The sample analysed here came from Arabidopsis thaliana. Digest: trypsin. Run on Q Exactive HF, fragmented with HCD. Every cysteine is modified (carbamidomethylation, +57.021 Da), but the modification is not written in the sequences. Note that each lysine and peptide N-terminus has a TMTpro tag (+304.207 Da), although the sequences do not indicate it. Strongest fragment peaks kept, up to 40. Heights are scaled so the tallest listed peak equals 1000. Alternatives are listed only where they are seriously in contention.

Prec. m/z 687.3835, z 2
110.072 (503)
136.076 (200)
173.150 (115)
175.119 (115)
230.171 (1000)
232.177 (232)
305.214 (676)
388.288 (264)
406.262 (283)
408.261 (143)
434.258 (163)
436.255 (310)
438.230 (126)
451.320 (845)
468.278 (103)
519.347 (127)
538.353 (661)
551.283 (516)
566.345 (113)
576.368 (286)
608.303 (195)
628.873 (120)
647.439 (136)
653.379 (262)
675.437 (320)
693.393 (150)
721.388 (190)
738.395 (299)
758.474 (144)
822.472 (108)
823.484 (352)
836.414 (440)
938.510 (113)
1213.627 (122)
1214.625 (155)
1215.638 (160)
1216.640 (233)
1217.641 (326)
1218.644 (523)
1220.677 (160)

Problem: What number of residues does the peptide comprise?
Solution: Residues: 7.

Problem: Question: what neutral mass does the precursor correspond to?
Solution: 1372.752 Da, obtained as 2 × (m/z − 1.00728).

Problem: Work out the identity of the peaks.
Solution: 451.320 [y1+], 538.353 [y2+], 653.379 [y3+], 823.484 [y5+], 938.510 [y6+], 436.255 [b1+], 551.283 [b2+], 608.303 [b3+], 721.388 [b4+], 836.414 [b5+], 408.261 [a1+], 693.393 [a4+], 305.214 [cleaved tag]

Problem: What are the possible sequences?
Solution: MDGIDSK
Confidence: 0.99